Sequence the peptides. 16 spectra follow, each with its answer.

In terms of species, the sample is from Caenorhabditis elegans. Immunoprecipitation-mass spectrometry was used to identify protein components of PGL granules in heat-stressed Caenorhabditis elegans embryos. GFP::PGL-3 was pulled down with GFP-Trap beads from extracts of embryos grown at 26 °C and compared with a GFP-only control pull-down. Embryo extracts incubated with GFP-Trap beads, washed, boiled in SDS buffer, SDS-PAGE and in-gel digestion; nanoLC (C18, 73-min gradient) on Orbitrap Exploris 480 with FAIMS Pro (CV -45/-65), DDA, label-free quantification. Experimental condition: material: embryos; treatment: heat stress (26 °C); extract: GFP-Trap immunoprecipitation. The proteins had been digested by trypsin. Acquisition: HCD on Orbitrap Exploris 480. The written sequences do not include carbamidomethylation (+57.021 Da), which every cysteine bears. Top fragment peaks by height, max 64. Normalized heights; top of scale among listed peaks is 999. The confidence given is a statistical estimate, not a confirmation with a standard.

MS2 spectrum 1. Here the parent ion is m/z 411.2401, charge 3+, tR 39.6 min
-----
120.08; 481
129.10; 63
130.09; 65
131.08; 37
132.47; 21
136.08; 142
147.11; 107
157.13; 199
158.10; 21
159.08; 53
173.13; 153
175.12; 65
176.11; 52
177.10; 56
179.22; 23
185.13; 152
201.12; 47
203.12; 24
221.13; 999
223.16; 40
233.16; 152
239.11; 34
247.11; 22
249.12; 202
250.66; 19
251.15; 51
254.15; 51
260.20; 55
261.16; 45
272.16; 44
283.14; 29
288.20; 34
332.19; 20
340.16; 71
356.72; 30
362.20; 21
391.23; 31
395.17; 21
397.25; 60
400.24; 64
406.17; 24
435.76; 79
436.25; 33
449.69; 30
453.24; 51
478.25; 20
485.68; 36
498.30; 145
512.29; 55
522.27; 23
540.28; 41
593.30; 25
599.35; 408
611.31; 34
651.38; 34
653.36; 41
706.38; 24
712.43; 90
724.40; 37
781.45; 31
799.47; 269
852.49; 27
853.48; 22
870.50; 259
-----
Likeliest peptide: TFIASITTHIK - firm, 99%
Modified residues: none | Mass error: +1.0 ppm
Interpreted peaks:
221.13 → a2
120.08 → imm. F
599.35 → y5
799.47 → y7
870.50 → y8
249.12 → b2
157.13 → int(IA-CO)
173.13 → int(SI-CO)
233.16 → int(FI-CO)
185.13 → int(IA)
498.30 → y4
147.11 → y1
712.43 → y6
435.76 → y8²⁺
340.16 → int(TTH)
130.09 → y1-NH3
400.24 → y7²⁺
129.10 → y1-H2O
397.25 → y3
260.20 → y2
159.08 → int(AS)
254.15 → int(IAS-H2O)
453.24 → int(ITTH)
251.15 → int(HI)
201.12 → int(SI)
261.16 → int(FI)
272.16 → int(IAS)
223.16 → int(HI-CO)
131.08 → int(AS-CO)
239.11 → int(TH)
781.45 → y7-H2O
391.23 → y7-H2O²⁺
356.72 → y6²⁺
852.49 → y8-H2O
853.48 → y8-NH3
362.20 → b3

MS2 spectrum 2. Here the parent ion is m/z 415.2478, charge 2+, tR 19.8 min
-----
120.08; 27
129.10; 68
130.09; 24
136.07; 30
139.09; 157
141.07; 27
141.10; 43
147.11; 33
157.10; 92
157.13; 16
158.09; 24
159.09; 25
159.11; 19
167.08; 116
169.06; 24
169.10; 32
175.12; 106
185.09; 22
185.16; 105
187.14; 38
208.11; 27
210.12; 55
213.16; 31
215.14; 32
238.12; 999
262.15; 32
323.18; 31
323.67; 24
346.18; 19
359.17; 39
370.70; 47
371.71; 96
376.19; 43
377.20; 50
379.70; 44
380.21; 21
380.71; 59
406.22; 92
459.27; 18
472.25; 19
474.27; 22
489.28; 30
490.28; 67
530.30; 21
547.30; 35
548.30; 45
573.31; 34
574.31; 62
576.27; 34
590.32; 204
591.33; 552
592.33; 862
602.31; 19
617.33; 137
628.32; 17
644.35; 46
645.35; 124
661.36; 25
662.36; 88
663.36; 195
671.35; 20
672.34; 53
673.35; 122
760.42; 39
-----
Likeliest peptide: VISALGNR - good, 90%
Modified residues: none | Mass error: -0.8 ppm
Interpreted peaks:
617.33 → y6
175.12 → y1
185.16 → a2
213.16 → b2
158.09 → y1-NH3
530.30 → y5
346.18 → y3
459.27 → y4

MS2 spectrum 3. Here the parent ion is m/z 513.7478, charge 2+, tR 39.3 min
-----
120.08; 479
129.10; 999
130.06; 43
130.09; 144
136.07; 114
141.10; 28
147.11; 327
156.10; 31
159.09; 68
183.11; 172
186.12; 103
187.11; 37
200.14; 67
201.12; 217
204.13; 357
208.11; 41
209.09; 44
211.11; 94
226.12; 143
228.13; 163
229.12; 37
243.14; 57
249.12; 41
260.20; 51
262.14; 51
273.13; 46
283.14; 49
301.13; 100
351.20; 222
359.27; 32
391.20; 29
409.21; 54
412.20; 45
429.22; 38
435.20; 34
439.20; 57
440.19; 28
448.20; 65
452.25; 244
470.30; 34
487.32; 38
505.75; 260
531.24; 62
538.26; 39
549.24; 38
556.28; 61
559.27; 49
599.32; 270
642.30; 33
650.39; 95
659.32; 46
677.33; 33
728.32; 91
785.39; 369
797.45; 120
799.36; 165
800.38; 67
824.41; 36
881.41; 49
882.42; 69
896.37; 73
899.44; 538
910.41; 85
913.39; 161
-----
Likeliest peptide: INAGDFFDK - firm, 99%
Modified residues: none | Mass error: -0.7 ppm
Interpreted peaks:
129.10 → y1-H2O
120.08 → imm. F
147.11 → y1
799.36 → y7
228.13 → b2
913.39 → y8
130.09 → y1-NH3
211.11 → b2-NH3
728.32 → y6
896.37 → y8-NH3
200.14 → a2
448.20 → y8-H2O²⁺
556.28 → y4
409.21 → y3
262.14 → y2
538.26 → y4-H2O
391.20 → y3-H2O

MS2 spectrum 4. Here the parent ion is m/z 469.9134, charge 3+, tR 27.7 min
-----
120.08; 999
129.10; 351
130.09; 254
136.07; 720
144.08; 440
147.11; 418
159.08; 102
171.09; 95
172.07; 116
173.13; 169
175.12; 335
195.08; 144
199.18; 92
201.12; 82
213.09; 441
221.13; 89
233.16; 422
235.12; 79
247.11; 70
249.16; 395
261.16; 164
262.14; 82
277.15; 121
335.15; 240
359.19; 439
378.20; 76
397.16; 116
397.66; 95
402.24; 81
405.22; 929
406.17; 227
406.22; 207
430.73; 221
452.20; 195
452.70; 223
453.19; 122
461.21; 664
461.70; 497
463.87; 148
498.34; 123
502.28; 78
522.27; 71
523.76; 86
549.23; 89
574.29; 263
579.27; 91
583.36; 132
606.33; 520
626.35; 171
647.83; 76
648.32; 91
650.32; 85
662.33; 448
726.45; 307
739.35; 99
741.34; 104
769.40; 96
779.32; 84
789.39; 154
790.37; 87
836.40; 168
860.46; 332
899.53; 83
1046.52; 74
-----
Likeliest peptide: IFTGEPHGPIPDK - firm, 99%
Modified residues: none | Mass error: -0.7 ppm
Interpreted peaks:
120.08 → imm. F
405.22 → int(HGPI)
359.19 → y3
233.16 → a2
147.11 → y1
129.10 → y1-H2O
860.46 → y8
574.29 → y11²⁺
130.09 → y1-NH3
430.73 → y8²⁺
626.35 → y6
261.16 → b2
171.09 → y3-H2O²⁺
523.76 → y10²⁺
262.14 → y2
502.28 → int(PHGPI)
647.83 → y12²⁺
1046.52 → y10

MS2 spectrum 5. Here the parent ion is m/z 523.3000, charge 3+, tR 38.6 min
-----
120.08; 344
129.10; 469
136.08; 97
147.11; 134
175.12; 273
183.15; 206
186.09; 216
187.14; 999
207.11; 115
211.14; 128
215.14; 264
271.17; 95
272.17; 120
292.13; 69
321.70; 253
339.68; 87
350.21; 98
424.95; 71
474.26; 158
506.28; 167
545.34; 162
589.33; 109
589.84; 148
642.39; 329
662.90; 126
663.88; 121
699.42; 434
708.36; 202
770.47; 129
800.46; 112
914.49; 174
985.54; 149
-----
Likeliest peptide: TISAPIANTGPGVITR - firm, 99%
Modified residues: none | Mass error: +3.3 ppm
Interpreted peaks:
187.14 → a2
699.42 → y7
642.39 → y6
175.12 → y1
215.14 → b2
321.70 → y6²⁺
186.09 → int(AN)
183.15 → int(PI-CO)
914.49 → y9
545.34 → y5
985.54 → y10
211.14 → int(PI)
800.46 → y8
589.33 → y12-H2O²⁺
350.21 → y7²⁺

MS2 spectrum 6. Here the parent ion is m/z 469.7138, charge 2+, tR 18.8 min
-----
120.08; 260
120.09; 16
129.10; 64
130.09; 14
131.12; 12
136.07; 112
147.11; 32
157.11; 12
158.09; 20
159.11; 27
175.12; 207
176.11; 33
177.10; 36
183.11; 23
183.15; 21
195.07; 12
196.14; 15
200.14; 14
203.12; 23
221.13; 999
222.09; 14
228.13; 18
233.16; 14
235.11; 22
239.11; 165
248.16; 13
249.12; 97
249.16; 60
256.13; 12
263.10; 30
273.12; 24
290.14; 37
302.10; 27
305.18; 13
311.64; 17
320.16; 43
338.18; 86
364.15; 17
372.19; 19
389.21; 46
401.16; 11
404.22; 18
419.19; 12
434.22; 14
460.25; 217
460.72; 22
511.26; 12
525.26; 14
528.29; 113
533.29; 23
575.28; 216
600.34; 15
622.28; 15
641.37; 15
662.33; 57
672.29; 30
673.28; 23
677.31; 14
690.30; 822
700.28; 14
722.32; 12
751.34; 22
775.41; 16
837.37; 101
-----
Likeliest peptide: TFDDAVDR - firm, 99%
Modified residues: none | Mass error: -1.1 ppm
Interpreted peaks:
221.13 → a2
690.30 → y6
120.08 → imm. F
460.25 → y4
575.28 → y5
175.12 → y1
837.37 → y7
249.12 → b2
389.21 → y3
290.14 → y2
672.29 → y6-H2O
263.10 → int(FD)
302.10 → int(DDA)
273.12 → y2-NH3
673.28 → y6-NH3
235.11 → int(FD-CO)
158.09 → y1-NH3
372.19 → y3-NH3
364.15 → b3
157.11 → y1-H2O
419.19 → y7²⁺
401.16 → int(DDAV)

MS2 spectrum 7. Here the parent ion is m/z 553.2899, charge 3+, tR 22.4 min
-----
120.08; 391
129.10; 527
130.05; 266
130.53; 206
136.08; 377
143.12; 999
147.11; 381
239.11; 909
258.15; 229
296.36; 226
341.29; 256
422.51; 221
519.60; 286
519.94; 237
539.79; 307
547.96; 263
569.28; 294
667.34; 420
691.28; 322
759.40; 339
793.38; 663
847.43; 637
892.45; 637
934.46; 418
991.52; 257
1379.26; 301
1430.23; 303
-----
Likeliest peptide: THETVVVVSHTSFSK - good, 90%
Modified residues: none | Mass error: +0.4 ppm
Interpreted peaks:
239.11 → b2
793.38 → y7
892.45 → y8
129.10 → y1-H2O
667.34 → b6
120.08 → imm. F
147.11 → y1
991.52 → y9

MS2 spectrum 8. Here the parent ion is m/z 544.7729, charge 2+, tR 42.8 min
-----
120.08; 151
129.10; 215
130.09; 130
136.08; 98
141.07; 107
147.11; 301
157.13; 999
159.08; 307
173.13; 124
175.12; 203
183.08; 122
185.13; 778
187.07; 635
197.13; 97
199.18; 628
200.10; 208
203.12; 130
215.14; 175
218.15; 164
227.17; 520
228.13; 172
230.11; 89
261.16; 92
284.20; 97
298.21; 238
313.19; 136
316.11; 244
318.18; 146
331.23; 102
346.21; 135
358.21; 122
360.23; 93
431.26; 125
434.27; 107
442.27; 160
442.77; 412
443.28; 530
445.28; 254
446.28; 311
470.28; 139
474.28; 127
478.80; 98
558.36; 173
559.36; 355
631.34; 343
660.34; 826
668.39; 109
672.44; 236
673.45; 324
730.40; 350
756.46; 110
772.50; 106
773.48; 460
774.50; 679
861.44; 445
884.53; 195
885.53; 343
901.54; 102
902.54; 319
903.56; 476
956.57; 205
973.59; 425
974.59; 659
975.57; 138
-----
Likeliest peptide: GEEIGEWLR - good, 90%
Modified residues: none | Mass error: +1.3 ppm
Interpreted peaks:
660.34 → y5
187.07 → b2
159.08 → a2
316.11 → b3
175.12 → y1
474.28 → y3

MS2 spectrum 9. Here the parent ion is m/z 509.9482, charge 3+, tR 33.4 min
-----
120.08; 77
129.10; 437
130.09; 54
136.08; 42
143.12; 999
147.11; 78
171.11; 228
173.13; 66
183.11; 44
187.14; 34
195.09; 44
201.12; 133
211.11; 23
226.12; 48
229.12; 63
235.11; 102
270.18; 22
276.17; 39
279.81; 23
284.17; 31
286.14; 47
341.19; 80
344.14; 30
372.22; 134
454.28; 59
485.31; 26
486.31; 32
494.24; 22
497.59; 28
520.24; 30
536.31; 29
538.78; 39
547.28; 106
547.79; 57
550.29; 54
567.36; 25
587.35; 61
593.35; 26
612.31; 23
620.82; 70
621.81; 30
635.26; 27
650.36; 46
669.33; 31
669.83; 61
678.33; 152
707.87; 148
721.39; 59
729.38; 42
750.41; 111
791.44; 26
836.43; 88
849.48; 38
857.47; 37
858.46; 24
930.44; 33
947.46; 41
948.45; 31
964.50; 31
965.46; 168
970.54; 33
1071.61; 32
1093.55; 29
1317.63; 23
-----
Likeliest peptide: LDDITLKEDIPQK - firm, 99%
Modified residues: none | Mass error: +2.3 ppm
Interpreted peaks:
129.10 → y1-H2O
707.87 → y12²⁺
372.22 → y3
201.12 → a2
147.11 → y1
229.12 → b2
130.09 → y1-NH3
650.36 → y11²⁺
729.38 → y6
857.47 → y7
970.54 → y8
1071.61 → y9
344.14 → b3
536.31 → y9²⁺
485.31 → y4
211.11 → b2-H2O

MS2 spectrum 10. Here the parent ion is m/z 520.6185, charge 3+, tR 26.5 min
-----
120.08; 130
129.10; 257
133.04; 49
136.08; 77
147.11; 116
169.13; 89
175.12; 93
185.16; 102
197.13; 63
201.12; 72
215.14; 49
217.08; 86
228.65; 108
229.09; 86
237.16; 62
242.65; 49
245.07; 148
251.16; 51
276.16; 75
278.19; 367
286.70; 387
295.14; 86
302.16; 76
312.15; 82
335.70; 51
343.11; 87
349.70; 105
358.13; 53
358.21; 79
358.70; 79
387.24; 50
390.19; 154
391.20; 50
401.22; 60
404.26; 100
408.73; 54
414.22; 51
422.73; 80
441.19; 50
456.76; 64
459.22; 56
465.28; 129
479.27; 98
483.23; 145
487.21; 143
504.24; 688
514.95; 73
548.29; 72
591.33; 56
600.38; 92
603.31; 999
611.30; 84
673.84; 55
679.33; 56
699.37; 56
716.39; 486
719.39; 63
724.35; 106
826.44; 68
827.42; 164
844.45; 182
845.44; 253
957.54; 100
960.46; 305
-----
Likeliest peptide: KKFPVDELVNNEK - firm, 99%
Modified residues: none | Mass error: -1.2 ppm
Interpreted peaks:
603.31 → y5
504.24 → y4
716.39 → y6
960.46 → y8
129.10 → b2²⁺
845.44 → y7
844.45 → b7
827.42 → b7-NH3
390.19 → y3
245.07 → int(DE)
487.21 → y4-NH3
120.08 → imm. F
147.11 → y1
349.70 → b6-NH3²⁺
404.26 → b3
957.54 → b8
479.27 → b8²⁺
600.38 → b5
169.13 → int(PV-CO)
229.09 → int(NN)
217.08 → int(DE-CO)
312.15 → int(PVD)
422.73 → b7²⁺
358.21 → b6²⁺
358.70 → y6²⁺
302.16 → y5²⁺
276.16 → y2
514.95 → p-NH3³⁺
826.44 → b7-H2O
197.13 → int(PV)
459.22 → int(FPVD)
699.37 → y6-NH3
358.13 → int(NNE)
414.22 → b7-NH3²⁺
251.16 → b4²⁺
387.24 → b3-NH3
441.19 → int(PVDE)
242.65 → b4-NH3²⁺

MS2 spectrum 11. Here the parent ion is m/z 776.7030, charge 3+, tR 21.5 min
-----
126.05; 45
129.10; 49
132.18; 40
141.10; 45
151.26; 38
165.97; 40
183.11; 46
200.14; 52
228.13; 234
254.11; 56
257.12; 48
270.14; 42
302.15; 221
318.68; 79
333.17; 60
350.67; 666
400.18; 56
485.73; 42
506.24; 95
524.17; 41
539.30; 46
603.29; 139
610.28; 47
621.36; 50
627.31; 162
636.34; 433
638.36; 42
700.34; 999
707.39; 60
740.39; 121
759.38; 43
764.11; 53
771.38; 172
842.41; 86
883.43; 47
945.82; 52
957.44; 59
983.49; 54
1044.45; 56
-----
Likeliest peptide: INPSSQLNQQSSSDAAPPPSM[Oxidation]R - good, 90%
Modified residues: oxidation on M21 | Mass error: +2.6 ppm
Interpreted peaks:
700.34 → y6
350.67 → y6²⁺
636.34 → y6-CH4SO
228.13 → b2
302.15 → y5²⁺
771.38 → y7
627.31 → b6
603.29 → y5
740.39 → b7
506.24 → y4
842.41 → y8
318.68 → y6-CH4SO²⁺
957.44 → y9
400.18 → int(PSSQ)
200.14 → a2
257.12 → int(QQ)
610.28 → b6-NH3

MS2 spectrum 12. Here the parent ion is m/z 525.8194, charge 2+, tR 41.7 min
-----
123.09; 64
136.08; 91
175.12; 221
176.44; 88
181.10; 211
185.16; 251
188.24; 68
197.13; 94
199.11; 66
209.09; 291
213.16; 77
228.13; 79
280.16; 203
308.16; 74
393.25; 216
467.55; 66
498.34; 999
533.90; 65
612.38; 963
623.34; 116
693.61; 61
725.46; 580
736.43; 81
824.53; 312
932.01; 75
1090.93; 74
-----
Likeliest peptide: EPVINPLIR - firm, 99%
Modified residues: none | Mass error: +0.9 ppm
Interpreted peaks:
498.34 → y4
612.38 → y5
725.46 → y6
824.53 → y7
209.09 → b2-H2O
185.16 → int(VI-CO)
175.12 → y1
197.13 → int(PV)
228.13 → int(IN)
213.16 → int(VI)
308.16 → b3-H2O
199.11 → a2

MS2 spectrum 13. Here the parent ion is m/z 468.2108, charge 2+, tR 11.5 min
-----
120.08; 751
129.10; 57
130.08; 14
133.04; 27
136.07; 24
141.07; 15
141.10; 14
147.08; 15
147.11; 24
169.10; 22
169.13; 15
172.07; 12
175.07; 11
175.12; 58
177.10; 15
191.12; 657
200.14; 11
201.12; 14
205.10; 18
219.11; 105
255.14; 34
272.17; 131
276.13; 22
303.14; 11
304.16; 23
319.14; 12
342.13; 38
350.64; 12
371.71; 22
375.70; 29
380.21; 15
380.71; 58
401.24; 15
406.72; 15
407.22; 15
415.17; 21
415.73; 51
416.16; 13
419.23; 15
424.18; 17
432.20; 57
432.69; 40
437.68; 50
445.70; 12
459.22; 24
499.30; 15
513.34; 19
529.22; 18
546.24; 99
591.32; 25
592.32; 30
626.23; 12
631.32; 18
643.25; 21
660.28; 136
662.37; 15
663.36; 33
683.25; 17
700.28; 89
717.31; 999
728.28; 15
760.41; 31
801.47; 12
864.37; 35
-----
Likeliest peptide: AFGNNCPR - firm, 99%
Modified residues: only the fixed ones | Mass error: -0.9 ppm
Interpreted peaks:
717.31 → y6
120.08 → imm. F
191.12 → a2
660.28 → y5
272.17 → y2
219.11 → b2
546.24 → y4
700.28 → y6-NH3
175.12 → y1
432.20 → y3
432.69 → y7²⁺
864.37 → y7
255.14 → y2-NH3
133.04 → imm. C(cam)
276.13 → b3
415.17 → y3-NH3
643.25 → y5-NH3
205.10 → int(FG)
529.22 → y4-NH3
424.18 → y7-NH3²⁺
177.10 → int(FG-CO)
350.64 → y6-NH3²⁺
319.14 → int(FGN)
172.07 → int(GN)

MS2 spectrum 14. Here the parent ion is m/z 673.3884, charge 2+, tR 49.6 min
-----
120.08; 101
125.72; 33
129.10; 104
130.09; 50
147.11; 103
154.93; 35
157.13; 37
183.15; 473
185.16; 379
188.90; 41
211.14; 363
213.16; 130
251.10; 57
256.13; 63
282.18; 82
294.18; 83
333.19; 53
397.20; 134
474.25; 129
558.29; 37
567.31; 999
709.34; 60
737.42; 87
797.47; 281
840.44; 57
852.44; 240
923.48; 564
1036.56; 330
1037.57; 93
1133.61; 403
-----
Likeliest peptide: VLPLADQTTLFK - firm, 99%
Modified residues: none | Mass error: -2.3 ppm
Interpreted peaks:
567.31 → y10²⁺
923.48 → y8
183.15 → int(LP-CO)
1133.61 → y10
185.16 → a2
211.14 → int(LP)
1036.56 → y9
852.44 → y7
397.20 → int(PLAD)
213.16 → b2
129.10 → y1-H2O
147.11 → y1
120.08 → imm. F
737.42 → b7
294.18 → y2
282.18 → int(PLA)
130.09 → y1-NH3

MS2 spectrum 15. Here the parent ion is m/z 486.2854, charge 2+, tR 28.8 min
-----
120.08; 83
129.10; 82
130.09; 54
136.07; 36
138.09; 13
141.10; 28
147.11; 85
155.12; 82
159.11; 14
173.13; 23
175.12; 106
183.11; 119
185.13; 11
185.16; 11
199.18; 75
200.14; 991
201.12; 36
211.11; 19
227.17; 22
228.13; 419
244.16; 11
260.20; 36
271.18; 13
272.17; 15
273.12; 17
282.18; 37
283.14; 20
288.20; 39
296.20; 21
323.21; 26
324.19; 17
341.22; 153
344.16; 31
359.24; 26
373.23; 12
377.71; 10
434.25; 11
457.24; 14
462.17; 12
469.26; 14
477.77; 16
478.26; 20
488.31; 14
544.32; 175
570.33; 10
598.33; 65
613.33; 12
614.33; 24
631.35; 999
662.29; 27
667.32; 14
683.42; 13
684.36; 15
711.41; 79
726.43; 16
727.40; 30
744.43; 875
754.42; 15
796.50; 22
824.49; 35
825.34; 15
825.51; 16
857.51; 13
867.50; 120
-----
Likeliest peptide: NLISGQALR - firm, 99%
Modified residues: none | Mass error: +0.3 ppm
Interpreted peaks:
631.35 → y6
200.14 → a2
744.43 → y7
228.13 → b2
544.32 → y5
341.22 → b3
183.11 → int(IS-H2O)
175.12 → y1
199.18 → int(LI-CO)
288.20 → y2
201.12 → int(IS)
344.16 → int(SGQA)
727.40 → y7-NH3
359.24 → y3
323.21 → b3-H2O
614.33 → y6-NH3
173.13 → int(IS-CO)
227.17 → int(LI)
211.11 → b2-NH3
324.19 → b3-NH3
273.12 → int(SGQ)
726.43 → y7-H2O
477.77 → p-NH3²⁺
684.36 → b7
857.51 → y8
271.18 → y2-NH3
613.33 → b6
185.13 → int(AL)

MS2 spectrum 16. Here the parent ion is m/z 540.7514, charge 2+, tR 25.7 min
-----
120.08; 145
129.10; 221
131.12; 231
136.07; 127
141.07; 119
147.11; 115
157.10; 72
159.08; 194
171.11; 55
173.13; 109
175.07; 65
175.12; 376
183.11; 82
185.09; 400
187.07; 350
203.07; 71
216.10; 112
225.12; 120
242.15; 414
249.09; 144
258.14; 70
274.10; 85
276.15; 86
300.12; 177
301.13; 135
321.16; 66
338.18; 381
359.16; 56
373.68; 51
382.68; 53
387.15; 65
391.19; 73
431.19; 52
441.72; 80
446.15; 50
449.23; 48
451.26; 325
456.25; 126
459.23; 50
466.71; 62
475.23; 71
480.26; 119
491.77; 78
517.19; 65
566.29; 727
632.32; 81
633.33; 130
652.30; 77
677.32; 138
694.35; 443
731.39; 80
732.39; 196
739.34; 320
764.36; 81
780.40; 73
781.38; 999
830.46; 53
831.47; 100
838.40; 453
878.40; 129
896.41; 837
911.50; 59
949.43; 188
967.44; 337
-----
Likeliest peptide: [Acetyl]-AADSQDIYR - firm, 99%
Modified residues: acetylation on the N-terminus | Mass error: -0.1 ppm
Interpreted peaks:
781.38 → y6
896.41 → y7
566.29 → y4
694.35 → y5
185.09 → b2
338.18 → y2
175.12 → y1
187.07 → int(AD)
967.44 → y8
451.26 → y3
159.08 → int(AD-CO)
949.43 → y8-H2O
300.12 → b3
677.32 → y5-NH3
878.40 → y7-H2O
136.07 → imm. Y
216.10 → int(SQ)
274.10 → int(ADS)
764.36 → y6-NH3
157.10 → a2
203.07 → int(DS)
321.16 → y2-NH3
175.07 → int(DS-CO)
387.15 → b4
382.68 → y6-NH3²⁺
446.15 → int(DSQD)